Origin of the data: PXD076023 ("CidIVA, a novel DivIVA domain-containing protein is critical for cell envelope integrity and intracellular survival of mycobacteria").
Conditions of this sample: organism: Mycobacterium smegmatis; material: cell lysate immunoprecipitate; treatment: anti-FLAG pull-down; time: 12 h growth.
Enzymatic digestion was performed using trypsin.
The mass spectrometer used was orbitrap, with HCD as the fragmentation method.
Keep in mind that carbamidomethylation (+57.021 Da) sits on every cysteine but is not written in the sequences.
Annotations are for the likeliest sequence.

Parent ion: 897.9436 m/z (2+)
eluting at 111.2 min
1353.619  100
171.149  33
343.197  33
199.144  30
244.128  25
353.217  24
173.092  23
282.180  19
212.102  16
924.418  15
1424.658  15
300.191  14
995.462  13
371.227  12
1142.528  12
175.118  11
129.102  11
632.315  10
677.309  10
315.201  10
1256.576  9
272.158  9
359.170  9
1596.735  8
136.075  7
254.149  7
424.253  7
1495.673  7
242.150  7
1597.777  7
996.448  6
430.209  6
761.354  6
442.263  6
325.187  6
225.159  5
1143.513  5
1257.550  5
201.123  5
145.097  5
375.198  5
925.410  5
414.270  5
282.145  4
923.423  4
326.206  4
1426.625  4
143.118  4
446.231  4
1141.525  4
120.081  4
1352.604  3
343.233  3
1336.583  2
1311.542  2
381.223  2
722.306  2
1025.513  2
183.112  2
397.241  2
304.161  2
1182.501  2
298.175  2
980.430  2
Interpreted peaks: 1353.619 = y(11), 171.149 = a(2), 343.197 = VTAA internal, 199.144 = b(2), 244.128 = TAA internal, 353.217 = b(4)-H2O, 173.092 = TA internal, 282.180 = b(3)-H2O, 212.102 = PN internal, 924.418 = y(7), 1424.658 = y(12), 300.191 = b(3), 995.462 = y(8), 371.227 = b(4), 1142.528 = y(9), 175.118 = y(1), 632.315 = y(5), 677.309 = y(11)²⁺, 1256.576 = y(10), 272.158 = VTA internal, 359.170 = PNF internal, 1596.735 = y(14), 136.075 = imm. Y, 254.149 = VTA-H2O internal, 424.253 = b(5)-H2O, 1495.673 = y(13), 430.209 = APNF internal, 761.354 = y(6), 442.263 = b(5), 201.123 = VT internal, 145.097 = TA-CO internal, 375.198 = y(3), 414.270 = a(5), 446.231 = y(4), 120.081 = imm. F, 343.233 = a(4), 1336.583 = y(11)-NH3, 183.112 = VT-H2O internal, 304.161 = y(2)
Best hit: VVTAAPNFAYEWAAQ[Deamidated]R
Confidence: 99%
Mods: deamidation on Q15
Matched intensity: 83%
Cleavages seen: 14 of 15
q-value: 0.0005